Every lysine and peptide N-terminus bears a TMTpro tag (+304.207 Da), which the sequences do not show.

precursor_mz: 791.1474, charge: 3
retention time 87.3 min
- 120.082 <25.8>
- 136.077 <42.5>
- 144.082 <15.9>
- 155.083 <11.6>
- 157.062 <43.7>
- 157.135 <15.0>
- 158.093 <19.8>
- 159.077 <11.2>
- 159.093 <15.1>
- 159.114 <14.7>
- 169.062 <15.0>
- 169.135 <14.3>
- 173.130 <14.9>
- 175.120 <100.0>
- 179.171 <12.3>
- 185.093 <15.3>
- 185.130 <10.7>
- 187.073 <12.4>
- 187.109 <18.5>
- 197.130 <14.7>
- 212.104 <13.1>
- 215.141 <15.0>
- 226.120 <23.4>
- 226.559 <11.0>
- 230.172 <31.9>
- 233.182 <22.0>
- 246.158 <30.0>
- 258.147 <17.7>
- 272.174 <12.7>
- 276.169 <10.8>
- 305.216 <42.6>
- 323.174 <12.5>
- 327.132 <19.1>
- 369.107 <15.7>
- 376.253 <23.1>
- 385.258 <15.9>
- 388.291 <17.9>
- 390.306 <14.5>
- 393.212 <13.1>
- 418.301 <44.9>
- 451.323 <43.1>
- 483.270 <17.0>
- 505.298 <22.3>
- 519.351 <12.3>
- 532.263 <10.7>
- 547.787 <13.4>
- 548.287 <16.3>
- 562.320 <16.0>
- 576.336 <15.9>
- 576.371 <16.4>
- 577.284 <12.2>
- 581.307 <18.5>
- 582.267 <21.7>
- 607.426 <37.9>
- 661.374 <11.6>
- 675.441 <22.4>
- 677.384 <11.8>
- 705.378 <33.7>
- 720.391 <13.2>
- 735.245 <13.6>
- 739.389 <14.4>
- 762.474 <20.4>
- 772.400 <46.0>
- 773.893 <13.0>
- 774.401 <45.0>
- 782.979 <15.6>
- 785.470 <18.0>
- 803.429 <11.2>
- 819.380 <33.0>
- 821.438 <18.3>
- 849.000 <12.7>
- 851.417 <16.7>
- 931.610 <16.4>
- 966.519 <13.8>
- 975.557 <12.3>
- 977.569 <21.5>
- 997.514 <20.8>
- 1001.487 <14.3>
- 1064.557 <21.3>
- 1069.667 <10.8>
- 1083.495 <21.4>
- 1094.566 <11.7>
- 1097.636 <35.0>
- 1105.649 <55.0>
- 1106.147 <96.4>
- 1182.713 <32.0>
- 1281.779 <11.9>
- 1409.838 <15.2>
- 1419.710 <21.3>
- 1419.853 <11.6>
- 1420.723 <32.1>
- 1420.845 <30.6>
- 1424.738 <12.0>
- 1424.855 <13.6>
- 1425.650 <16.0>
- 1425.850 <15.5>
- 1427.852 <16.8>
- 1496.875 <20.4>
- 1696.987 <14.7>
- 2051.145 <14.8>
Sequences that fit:
1. LTGVSISQVNHNKPLR (confidence 99%)
Mods: only the fixed ones; Calculated mass: 2370.3993 Da; Precursor mass error: +8.9 ppm; Bonds covered: 12 of 15; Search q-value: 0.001; Species: Mus musculus; Measured neutral mass: 2370.420 Da
Identified fragments: y1 (175.120); y3 (385.258); y5 (931.610); y7 (1182.713); y8 (1281.779); y9 (1409.838); y10 (1496.875); y12 (1696.987); y12^2 (849.000); y15^2 (977.569); b1 (418.301); b2 (519.351); b3 (576.371); b4 (675.441); b5 (762.474); y1-NH3 (158.093); a1 (390.306); precursor-NH3^3 (785.470); internal TGV (258.147); cleaved tag (305.216)

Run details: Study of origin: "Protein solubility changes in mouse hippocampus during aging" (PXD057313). The sample derives from Mus musculus. Recorded for this sample: run type: fraction series; material: hippocampus; fraction: 20. Digested with trypsin. Fragment spectra were generated by HCD and measured on Orbitrap Exploris 480.